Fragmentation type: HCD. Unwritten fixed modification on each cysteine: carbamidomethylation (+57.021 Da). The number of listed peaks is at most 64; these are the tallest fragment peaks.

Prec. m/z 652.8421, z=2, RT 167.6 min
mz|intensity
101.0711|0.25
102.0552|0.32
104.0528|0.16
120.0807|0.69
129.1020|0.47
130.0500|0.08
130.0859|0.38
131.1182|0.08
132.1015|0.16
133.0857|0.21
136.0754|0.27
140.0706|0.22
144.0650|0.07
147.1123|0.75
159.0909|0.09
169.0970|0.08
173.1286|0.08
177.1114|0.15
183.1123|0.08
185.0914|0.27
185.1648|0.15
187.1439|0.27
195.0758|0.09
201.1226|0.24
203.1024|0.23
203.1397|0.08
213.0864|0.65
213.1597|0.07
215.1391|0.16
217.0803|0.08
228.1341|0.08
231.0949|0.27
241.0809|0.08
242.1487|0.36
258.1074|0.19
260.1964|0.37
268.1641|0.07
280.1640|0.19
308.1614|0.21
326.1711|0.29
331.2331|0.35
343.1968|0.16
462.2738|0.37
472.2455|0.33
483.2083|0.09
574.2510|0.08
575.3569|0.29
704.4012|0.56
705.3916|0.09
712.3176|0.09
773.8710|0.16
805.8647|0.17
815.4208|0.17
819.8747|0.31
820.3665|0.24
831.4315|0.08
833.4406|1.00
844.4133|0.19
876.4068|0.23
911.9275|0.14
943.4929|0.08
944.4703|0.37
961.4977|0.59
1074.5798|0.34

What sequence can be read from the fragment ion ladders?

Taking the precursor at m/z 652.8421 with its charge of 2+, we get a neutral mass of 1303.670 Da.

For the y series, read from the C-terminus and start from water plus a proton (19.018):
y1 147.1123: +128.0945 = K
y2 260.1964: +113.0841 = L/I
y3 331.2331: +71.0367 = A
y4 462.2738: +131.0407 = M
y5 575.3569: +113.0831 = L/I
y6 704.4012: +129.0443 = E
y7 833.4406: +129.0394 = E
y8 961.4977: +128.0571 = Q
y9 1074.5798: +113.0821 = L/I
Subtract the last y ion from the whole peptide (MH+): 230.10 = a gap that fits E + T, or M + V (order open)

The steps fix [230.10 Da]LQEELMALK, where a mass stands for residues that they leave open. Leu and Ile weigh the same, so both are written L.

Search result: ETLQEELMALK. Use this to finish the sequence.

The gap of 230.10 is ET, calculated 230.090.
Whole peptide: calculated 1303.669 Da, measured 1303.670.

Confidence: 99%
Marked peaks: 147.11: y_1 +K | 260.20: y_2 +L | 331.23: y_3 +A | 462.27: y_4 +M | 575.36: y_5 +L | 704.40: y_6 +E | 833.44: y_7 +E | 961.50: y_8 +Q | 1074.58: y_9 +L | 231.09: b_2 +ET | 129.10: y_1-H2O | 130.09: y_1-NH3 | 943.49: y_8-H2O | 944.47: y_8-NH3 | 213.09: b_2-H2O | 326.17: b_3-H2O | 712.32: b_6-H2O | 102.06: a_1 | 203.10: a_2 | 187.14: internal-TL-CO | 215.14: internal-TL | 242.15: internal-LQ | 258.11: internal-QE | 343.20: internal-TLQ | 101.07: Imm-Q | 104.05: Imm-M